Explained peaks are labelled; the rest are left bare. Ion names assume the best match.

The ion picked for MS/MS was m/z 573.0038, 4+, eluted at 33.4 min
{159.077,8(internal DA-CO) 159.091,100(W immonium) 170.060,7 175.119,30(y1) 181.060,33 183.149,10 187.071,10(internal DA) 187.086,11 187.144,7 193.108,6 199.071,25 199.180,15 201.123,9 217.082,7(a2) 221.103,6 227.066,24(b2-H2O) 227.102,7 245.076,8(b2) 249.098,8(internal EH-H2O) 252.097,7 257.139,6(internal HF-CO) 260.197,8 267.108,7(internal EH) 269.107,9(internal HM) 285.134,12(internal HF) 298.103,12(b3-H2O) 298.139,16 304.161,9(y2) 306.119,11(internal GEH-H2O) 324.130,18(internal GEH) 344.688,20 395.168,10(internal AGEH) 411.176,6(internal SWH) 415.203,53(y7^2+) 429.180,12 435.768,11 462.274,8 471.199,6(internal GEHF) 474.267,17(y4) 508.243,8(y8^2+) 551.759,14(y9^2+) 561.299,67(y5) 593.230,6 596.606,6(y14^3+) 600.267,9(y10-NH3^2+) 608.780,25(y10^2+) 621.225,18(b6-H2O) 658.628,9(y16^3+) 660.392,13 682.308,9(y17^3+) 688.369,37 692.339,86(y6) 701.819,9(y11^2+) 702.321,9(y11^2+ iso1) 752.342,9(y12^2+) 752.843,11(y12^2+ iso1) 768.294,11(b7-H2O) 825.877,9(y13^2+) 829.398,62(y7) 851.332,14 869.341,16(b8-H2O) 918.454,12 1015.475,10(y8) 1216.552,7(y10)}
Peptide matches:
1) EDAGEHFTWNSWHMSGIER [confident, 99%]
Calculated monoisotopic mass: 2287.9705 Da
Share of listed intensity explained: 72%
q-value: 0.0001
Residues the ladder does not order: E1-D2, G4-E5, G16-I17

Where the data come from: Taxon: Roseburia intestinalis L1-82. Recorded for this sample: strain: L1-82; genome: PRJNA30005; medium: YCFA with 0.5% glucose; time: mid-exponential phase. The peptides result from digestion with trypsin. Which instrument and fragmentation? Q Exactive and HCD.